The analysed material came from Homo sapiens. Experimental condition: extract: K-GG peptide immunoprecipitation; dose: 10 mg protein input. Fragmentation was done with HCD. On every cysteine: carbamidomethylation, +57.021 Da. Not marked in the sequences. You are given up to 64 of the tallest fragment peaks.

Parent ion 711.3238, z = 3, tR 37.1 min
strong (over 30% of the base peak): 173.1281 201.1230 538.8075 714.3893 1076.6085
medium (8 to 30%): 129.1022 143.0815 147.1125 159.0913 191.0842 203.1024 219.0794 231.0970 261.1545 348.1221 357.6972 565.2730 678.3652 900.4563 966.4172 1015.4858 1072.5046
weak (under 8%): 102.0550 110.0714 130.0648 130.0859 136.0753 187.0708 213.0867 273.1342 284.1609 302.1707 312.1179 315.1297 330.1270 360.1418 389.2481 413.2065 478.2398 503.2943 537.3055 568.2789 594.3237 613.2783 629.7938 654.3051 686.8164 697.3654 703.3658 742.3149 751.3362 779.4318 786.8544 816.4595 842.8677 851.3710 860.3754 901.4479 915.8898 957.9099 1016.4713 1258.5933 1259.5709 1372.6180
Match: SLTEEAENWGDGEPNNKKN (prob. 99%)
Elemental formula: C88H134N26O36; Precursor error: +2.0 ppm; Matched intensity: 64%; Order taken from the database: S1-L2, G12-E13, P14-N15, K18-N19
Peak annotations: 102.0550 immonium E, 159.0913 immonium W, 173.1281 a2, 187.0708 int(GE), 201.1230 b2, 203.1024 int(TE-28), 213.0867 int(TE-18), 231.0970 int(TE), 261.1545 y2, 284.1609 b3-18, 302.1707 b3, 312.1179 int(EEA-18), 315.1297 int(AEN), 330.1270 int(EEA), 357.6972 y6^2, 360.1418 int(TEE), 389.2481 y3, 413.2065 b4-18, 503.2943 y4, 613.2783 b6-18, 629.7938 y11^2, 686.8164 y12^2, 697.3654 y6-17, 714.3893 y6, 742.3149 b7-18, 751.3362 y13^2, 786.8544 y14^2, 842.8677 y15-17^2, 851.3710 y15^2, 900.4563 y8, 915.8898 y16^2, 957.9099 y17-17^2, 966.4172 y17^2, 1015.4858 y9, 1072.5046 y10, 1258.5933 y11, 1372.6180 y12